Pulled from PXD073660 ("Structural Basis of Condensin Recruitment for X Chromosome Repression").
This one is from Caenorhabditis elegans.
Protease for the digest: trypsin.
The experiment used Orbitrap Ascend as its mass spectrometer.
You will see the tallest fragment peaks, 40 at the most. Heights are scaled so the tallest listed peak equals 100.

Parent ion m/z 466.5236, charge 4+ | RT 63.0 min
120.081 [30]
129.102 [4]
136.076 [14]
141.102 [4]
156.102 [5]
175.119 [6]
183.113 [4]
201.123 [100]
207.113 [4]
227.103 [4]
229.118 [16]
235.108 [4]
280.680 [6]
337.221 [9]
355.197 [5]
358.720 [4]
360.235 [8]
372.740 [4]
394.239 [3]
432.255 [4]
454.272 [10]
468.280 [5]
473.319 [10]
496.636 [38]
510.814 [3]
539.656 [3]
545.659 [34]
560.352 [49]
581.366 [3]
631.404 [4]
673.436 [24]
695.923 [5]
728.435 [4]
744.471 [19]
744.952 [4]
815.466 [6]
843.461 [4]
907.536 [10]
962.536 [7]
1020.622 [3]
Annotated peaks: 175.119 (y1), 360.235 (y2), 473.319 (y3), 560.352 (y4), 280.680 (y4++), 673.436 (y5), 337.221 (y5++), 744.471 (y6), 372.740 (y6++), 907.536 (y7), 454.272 (y7++), 1020.622 (y8), 510.814 (y8++), 631.404 (y10++), 695.923 (y11++), 496.636 (y12+++), 545.659 (y13+++), 229.118 (b2), 843.461 (b7), 201.123 (a2), 815.466 (a7), 207.113 (YA-CO internal), 227.103 (PE internal), 235.108 (YA internal), 355.197 (PEK internal), 468.280 (PEKL internal), 581.366 (PEKLI internal), 120.081 (imm(F)), 136.076 (imm(Y))
Likeliest peptide: DIFPEKLIYALSIK(+57.02)R
Assignment confidence: fairly confident
Lower-ranked matches: none
Monoisotopic mass: 1862.0666 Da
Precursor mass error: -0.7 ppm
Bond coverage: 12 of 14
Protein's organism: Caenorhabditis elegans